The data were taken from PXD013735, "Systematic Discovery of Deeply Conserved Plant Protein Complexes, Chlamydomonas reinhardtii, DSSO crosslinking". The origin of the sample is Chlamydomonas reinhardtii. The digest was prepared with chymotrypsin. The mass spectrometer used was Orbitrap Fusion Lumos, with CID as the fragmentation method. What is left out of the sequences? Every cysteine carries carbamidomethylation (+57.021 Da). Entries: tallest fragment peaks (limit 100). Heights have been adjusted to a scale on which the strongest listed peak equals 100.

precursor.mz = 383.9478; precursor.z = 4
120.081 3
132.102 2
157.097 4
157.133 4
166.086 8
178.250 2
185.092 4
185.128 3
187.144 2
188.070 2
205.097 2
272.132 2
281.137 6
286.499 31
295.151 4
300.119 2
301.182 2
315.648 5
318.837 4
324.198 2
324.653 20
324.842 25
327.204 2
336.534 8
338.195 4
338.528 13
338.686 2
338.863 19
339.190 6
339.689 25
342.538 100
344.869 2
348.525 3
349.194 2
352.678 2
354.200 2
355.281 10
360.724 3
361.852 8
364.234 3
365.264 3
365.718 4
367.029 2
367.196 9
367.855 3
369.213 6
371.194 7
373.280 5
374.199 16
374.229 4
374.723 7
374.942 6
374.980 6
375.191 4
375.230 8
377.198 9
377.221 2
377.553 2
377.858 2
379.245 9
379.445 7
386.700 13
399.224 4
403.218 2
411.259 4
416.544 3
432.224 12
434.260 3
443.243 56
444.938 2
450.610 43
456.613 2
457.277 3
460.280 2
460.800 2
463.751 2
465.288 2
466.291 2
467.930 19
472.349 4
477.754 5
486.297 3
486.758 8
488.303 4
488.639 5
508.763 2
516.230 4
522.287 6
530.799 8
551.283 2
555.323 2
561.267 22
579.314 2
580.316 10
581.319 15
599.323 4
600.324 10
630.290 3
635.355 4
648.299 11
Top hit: TKVRGDDISELHY (confidence 0.90)
Share of listed intensity explained: 25% | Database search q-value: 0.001 | Neutral mass: 1531.762 Da | Order not fixed by the main ion series: T1-D7, L11-Y13
Fragment matches:
272.13  y4-H2O++
281.14  y4++
315.65  y5-H2O++
324.65  y5++
324.84  b9+++
367.86  b10+++
379.45  prec-H2O++++
386.70  b7++
432.22  y3
443.24  b8++
477.75  b9-H2O++
486.76  b9++
551.28  b10++
561.27  y4
630.29  y5-H2O
648.30  y5